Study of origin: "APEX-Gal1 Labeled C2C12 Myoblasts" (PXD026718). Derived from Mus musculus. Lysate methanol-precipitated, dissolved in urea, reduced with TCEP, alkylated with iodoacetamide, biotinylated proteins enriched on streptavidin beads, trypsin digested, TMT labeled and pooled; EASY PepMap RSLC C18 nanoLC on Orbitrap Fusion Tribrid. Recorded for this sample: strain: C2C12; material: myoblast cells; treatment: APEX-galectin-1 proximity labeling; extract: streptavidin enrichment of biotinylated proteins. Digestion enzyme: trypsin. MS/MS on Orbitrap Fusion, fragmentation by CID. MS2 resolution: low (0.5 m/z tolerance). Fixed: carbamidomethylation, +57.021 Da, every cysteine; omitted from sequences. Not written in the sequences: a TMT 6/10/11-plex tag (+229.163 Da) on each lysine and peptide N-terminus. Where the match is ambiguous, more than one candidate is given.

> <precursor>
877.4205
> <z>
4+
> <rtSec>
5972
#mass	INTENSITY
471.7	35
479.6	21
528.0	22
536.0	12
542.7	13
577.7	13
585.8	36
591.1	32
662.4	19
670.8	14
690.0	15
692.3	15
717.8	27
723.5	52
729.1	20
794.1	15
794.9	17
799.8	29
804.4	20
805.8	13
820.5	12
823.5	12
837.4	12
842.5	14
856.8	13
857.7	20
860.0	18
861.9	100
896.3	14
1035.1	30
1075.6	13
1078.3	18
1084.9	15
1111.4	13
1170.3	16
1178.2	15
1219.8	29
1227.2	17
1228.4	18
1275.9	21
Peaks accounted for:
591.1: y5
692.3: y6
823.5: y7
1111.4: y9
662.4: y11^2+
1275.9: y20^2+
820.5: b5
536.0: b7^2+
585.8: b8^2+
1035.1: b23^3+
Best candidate: SQEM[Oxidation]VHLVNKEPSETPDQCMTADETR
Match probability: 0.85
Lower-ranked matches: SQEMVHLVNKEPSETPDQCM[Oxidation]TADETR [0.05]
PTMs: oxidation on M4; Molecular formula: C138[13C]8H238N38[15N]2O53S3; Calculated monoisotopic mass: 3505.6529 Da; Intensity explained: 24%; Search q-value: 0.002; Protein match: CD44 antigen (Cd44, P15379); Protein positions: 742-767; Organism: Mus musculus; Precursor neutral mass: 3505.653 Da; Residues the ladder does not order: S1-V5, N9-T15, P16-D17, Q18-C19, A22-D23, E24-R26